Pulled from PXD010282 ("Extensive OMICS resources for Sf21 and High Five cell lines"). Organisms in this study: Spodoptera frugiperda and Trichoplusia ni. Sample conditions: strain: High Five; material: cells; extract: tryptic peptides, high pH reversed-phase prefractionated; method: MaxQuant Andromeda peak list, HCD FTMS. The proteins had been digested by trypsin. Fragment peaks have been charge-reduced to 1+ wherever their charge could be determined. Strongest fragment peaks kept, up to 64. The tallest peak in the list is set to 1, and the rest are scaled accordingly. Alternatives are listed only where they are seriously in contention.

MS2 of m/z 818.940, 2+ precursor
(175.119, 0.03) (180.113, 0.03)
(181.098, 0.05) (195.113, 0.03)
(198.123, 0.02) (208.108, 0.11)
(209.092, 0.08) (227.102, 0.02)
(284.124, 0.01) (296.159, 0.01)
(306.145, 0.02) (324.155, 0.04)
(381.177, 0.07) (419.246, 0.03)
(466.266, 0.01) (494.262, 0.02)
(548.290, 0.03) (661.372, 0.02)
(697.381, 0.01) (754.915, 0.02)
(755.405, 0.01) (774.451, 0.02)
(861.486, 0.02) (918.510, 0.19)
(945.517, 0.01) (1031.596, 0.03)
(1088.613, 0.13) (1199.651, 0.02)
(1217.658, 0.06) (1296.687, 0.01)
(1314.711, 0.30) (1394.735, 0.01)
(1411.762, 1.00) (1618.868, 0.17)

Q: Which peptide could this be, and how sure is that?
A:
1. QPPPEGLGSLIEMLR, probability 0.99

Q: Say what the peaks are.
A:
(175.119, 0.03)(y1) (180.113, 0.03)(?)
(181.098, 0.05)(?) (195.113, 0.03)(internal PP)
(198.123, 0.02)(a2) (208.108, 0.11)(b2-H2O)
(209.092, 0.08)(b2-NH3) (227.102, 0.02)(internal PE)
(284.124, 0.01)(internal PEG) (296.159, 0.01)(?)
(306.145, 0.02)(b3-NH3) (324.155, 0.04)(internal PPE)
(381.177, 0.07)(internal PPEG) (419.246, 0.03)(y3)
(466.266, 0.01)(?) (494.262, 0.02)(internal PPEGL)
(548.290, 0.03)(y4) (661.372, 0.02)(y5)
(697.381, 0.01)(y13-H2O++) (754.915, 0.02)(y14++)
(755.405, 0.01)(?) (774.451, 0.02)(y6)
(861.486, 0.02)(y7) (918.510, 0.19)(y8)
(945.517, 0.01)(?) (1031.596, 0.03)(y9)
(1088.613, 0.13)(y10) (1199.651, 0.02)(y11-H2O)
(1217.658, 0.06)(y11) (1296.687, 0.01)(y12-H2O)
(1314.711, 0.30)(y12) (1394.735, 0.01)(y13-NH3)
(1411.762, 1.00)(y13) (1618.868, 0.17)(?)

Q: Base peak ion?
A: The ion observed at m/z 1411.762 is y13. It represents the last 13 residues (PPEGLGSLIEMLR), charge 1+.

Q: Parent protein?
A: CCR4-NOT transcription complex subunit 1 (LOC118264049, A0A9R0EGU2, Spodoptera frugiperda), residues 1810 to 1824 (other genes whose proteins hold it: 2).